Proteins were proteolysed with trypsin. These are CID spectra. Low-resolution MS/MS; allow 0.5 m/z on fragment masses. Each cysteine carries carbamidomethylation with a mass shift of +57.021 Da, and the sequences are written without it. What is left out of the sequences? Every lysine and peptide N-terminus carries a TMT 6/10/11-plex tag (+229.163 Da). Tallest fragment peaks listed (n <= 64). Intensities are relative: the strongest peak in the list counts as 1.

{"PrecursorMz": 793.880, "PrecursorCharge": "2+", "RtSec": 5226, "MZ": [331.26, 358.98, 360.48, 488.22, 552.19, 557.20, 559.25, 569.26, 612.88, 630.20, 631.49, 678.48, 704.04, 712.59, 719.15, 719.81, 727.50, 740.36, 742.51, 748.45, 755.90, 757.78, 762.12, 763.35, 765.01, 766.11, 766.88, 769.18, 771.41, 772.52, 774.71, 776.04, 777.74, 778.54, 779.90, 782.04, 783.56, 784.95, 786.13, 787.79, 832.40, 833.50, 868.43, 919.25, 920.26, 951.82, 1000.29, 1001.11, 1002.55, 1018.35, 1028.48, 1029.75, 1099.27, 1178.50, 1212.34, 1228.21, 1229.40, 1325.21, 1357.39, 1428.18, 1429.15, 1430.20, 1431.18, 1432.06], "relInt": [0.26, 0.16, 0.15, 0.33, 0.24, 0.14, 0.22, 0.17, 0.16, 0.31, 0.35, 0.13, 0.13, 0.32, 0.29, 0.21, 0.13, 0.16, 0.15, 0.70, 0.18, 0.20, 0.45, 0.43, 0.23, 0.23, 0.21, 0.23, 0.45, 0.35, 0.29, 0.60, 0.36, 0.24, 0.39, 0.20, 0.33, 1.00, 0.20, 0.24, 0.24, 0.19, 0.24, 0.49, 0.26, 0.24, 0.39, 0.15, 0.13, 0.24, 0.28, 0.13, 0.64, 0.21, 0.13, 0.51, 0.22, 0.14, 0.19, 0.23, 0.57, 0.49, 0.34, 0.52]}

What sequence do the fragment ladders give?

The precursor ion (m/z 793.880, charge 2+) has a neutral mass of 1585.745 Da.

y-ion ladder, read starting at the C-terminus, from H2O plus a proton (19.018):
y(n) 569.26: +550.24 = a gap that this step does not resolve
y(n) 868.43: +299.17 = possibly L/I + W
y(n) 1028.48: +160.05 = C(+57.02)
y(n) 1099.27: +70.79 = A
y(n) 1228.21: +128.94 = E
Step from the last y ion to MH+: 358.54 = E with the terminal +229.16

Beginning at a proton (1.007), read the b ions from the N-terminus:
b1 358.98: +357.97 = E with the terminal +229.16
b2 488.22: +129.24 = E
b3 559.25: +71.03 = A
b4 719.15: +159.90 = C(+57.02)
b5 832.40: +113.25 = L/I
b6 919.25: +86.85 = S
b7 1018.35: +99.10 = V
b8 1178.50: +160.15 = C(+57.02)
MH+ - H2O - last b ion: 390.24 = a gap that this step does not resolve

Reading, N- to C-terminus: EEACLSVC[gap 390.24] (unresolved stretches are given as masses). L is written for L/I.

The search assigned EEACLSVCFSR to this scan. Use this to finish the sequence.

FSR weighs 390.202, for the gap of 390.24.
Its calculated mass is 1585.743 Da, and the precursor gives 1585.745.

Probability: 99%
Ions assigned: 331.26 = a1; 358.98 = b1; 488.22 = b2; 559.25 = b3; 569.26 = y4; 719.15 = b4; 784.95 = prec-H2O 2+; 832.40 = b5; 868.43 = y7; 919.25 = b6; 920.26 = b6 isotope; 1000.29 = b7-H2O; 1001.11 = b7-H2O isotope; 1018.35 = b7; 1028.48 = y8; 1099.27 = y9; 1178.50 = b8; 1228.21 = y10; 1229.40 = y10 isotope